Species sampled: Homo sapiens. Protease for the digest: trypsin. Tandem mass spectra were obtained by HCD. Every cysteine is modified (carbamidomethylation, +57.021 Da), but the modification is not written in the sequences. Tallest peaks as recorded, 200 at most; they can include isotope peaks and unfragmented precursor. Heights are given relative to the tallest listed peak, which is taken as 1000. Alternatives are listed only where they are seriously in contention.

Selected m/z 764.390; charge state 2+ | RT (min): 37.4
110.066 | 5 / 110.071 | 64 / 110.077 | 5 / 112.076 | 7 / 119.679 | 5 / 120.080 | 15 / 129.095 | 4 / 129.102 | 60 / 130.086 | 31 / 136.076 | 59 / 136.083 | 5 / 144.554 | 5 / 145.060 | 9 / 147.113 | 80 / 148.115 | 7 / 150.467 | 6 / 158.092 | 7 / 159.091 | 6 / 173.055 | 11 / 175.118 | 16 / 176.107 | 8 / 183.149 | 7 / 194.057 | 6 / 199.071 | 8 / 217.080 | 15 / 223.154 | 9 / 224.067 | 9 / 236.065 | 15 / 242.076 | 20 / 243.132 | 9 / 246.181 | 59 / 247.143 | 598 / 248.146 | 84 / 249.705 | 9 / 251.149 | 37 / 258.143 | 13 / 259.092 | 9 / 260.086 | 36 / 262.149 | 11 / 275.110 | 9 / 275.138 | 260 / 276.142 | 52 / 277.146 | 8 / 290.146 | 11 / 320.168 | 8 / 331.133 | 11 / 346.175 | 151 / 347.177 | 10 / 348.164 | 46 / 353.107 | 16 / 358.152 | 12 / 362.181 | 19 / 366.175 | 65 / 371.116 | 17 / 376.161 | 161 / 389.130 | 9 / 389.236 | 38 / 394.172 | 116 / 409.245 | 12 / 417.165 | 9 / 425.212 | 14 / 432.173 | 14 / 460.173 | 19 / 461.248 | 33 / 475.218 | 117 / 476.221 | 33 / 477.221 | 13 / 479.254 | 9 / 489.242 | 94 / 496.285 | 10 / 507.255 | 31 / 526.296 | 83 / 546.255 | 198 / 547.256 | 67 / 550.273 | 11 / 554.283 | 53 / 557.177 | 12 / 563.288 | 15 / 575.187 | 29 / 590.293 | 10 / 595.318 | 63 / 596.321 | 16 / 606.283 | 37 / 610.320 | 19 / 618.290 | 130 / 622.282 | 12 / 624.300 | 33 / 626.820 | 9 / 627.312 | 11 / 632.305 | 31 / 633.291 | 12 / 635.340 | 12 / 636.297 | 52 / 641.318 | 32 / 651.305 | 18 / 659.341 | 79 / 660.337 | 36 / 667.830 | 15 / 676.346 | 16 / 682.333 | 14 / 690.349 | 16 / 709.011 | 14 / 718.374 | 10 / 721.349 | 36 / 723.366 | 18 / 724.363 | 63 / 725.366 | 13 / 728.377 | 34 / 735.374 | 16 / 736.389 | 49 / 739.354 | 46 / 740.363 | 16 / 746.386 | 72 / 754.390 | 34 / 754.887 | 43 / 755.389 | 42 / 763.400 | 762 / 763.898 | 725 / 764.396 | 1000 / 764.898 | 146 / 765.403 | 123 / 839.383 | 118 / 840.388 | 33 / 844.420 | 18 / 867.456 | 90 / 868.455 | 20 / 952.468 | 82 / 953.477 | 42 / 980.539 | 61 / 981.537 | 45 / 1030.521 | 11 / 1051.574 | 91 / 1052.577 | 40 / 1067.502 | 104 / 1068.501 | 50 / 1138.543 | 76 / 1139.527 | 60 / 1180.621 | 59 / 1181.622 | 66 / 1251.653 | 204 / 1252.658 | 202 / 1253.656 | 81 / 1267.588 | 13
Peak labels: y1 (147.113) | y2 (246.181) | y3 (409.245) | y5 (610.320) | y6 (739.354) | y7 (867.456) | y8 (980.539) | y9 (1051.574) | y9^2+ (526.296) | y10 (1180.621) | y11 (1251.653) | y1-18 (129.102) | y1-17 (130.086) | y4-17 (479.254) | y6-18 (721.349) | b11-17^2+ (633.291) | b12-18^2+ (682.333) | Y immonium (136.076) | y1 13C (148.115) | y6 13C (740.363) | y7 13C (868.455) | y8 13C (981.537) | y9 13C (1052.577) | y10 13C (1181.622) | y11 13C (1252.658) | y11 13C2 (1253.656)
Interpretation: [Acetyl]-AYAEALKENSYVK, 99%
Modified residues: acetylation on the N-terminus; Molecular formula: C69H106N16O23; Share of listed intensity explained: 17%; Cleavages seen: 10 of 12; Protein: Tropomodulin-1 (TMOD1, P28289); Location: 215-227; Measured neutral mass: 1526.765 Da; Residues whose order the peaks leave open: A1-Y2, N9-S10